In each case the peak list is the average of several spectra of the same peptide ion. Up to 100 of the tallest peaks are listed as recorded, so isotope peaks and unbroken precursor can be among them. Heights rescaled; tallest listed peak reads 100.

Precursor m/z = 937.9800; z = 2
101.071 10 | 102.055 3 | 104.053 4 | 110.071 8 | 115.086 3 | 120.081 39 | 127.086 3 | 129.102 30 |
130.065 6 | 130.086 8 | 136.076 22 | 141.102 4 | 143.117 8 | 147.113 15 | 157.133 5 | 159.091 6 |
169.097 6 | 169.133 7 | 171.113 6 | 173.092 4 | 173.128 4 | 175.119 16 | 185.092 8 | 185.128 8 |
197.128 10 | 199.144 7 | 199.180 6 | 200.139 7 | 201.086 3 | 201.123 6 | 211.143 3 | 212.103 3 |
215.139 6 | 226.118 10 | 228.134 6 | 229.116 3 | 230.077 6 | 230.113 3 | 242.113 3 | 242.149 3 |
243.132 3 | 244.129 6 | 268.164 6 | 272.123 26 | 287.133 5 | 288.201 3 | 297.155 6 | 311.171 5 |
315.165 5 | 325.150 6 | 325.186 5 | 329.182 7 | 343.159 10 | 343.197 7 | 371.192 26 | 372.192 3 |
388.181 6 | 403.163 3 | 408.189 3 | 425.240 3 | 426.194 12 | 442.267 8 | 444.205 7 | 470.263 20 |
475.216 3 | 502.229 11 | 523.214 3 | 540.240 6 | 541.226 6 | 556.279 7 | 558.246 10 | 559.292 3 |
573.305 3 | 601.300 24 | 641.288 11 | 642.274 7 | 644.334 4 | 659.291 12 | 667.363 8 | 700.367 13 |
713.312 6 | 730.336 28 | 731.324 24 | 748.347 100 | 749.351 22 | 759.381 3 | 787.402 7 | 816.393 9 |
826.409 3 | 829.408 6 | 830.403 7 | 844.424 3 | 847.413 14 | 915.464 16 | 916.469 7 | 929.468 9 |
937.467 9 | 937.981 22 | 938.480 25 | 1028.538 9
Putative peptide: GDVVVMVSGALVPSGTTNTA
Conf.: 99%
Mods: none
Calculated monoisotopic mass: 1873.9455 Da
Explained intensity: 52%
Bond coverage: 10 of 19
Source protein: Pyruvate kinase I (pykF, P0AD61)
Position in protein: 446-465
Organism: Escherichia coli
Order taken from the database: G1-V3, P13-A20
Assignments:
imm M: 104.053
y2-H2O: 173.092
internal-PSG: 242.113
internal-GAL: 242.149
a3: 244.129
b3: 272.123
y3-H2O: 287.133
internal-VSGA: 315.165
internal-SGAL: 329.182
internal-PSGT: 343.159
a4: 343.197
b4: 371.192
b4 isotope: 372.192
y4-H2O: 388.181
a5: 442.267
internal-PSGTT: 444.205
b5: 470.263
internal-PSGTTN: 558.246
a6: 573.305
b6: 601.300
b7: 700.367
y8-H2O: 730.336
y8-NH3: 731.324
y8: 748.347
y8 isotope: 749.351
b8: 787.402
b9-H2O: 826.409
y9-H2O: 829.408
y9-H2O isotope: 830.403
b9: 844.424
y9: 847.413
b10: 915.464
b10 isotope: 916.469
precursor-NH3^2: 929.468
precursor^2: 937.981
precursor^2 isotope: 938.480
b11: 1028.538

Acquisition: Material from Escherichia coli was analysed. Method used for fragmentation: HCD.